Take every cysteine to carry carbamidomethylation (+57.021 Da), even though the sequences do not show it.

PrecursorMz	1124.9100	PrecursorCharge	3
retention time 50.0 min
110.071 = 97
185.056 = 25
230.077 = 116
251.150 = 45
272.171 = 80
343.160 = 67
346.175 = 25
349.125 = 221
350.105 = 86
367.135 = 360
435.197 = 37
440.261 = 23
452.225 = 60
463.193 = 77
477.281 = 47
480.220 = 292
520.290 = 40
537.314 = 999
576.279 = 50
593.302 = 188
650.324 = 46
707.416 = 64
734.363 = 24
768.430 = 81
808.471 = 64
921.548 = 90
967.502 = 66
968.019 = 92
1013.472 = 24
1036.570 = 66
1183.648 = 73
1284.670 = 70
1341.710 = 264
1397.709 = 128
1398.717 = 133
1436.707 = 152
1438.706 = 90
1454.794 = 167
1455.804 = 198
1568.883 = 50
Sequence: IQ[+0.9840]VYEGERAMTKDNNLLGRFDLTGIPPAPR
Posterior probability: 0.40
Other contenders: IQVYEGERAMTKDNNLLGRFDLTGIPPAPR with an M+1 precursor, 0.30; IQVYEGERAMTKDN[+0.9840]NLLGRFDLTGIPPAPR, 0.10; IQVYEGERAMTKDNN[+0.9840]LLGRFDLTGIPPAPR, 0.10
From protein: Heat shock 70 kDa protein 1-like (HSPA1L, P34931); Position in protein: 442-471; Precursor neutral mass: 3371.708 Da
Annotated peaks (best match):
230.077 internal DN
272.171 y2
440.261 y4
480.220 b8-NH3 2+
520.290 y5-NH3
537.314 y5
707.416 y7
808.471 y8
921.548 y9
1036.570 y10
1183.648 y11
1341.710 y24 2+

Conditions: Sample organism: Homo sapiens. The peptide ions were fragmented by HCD.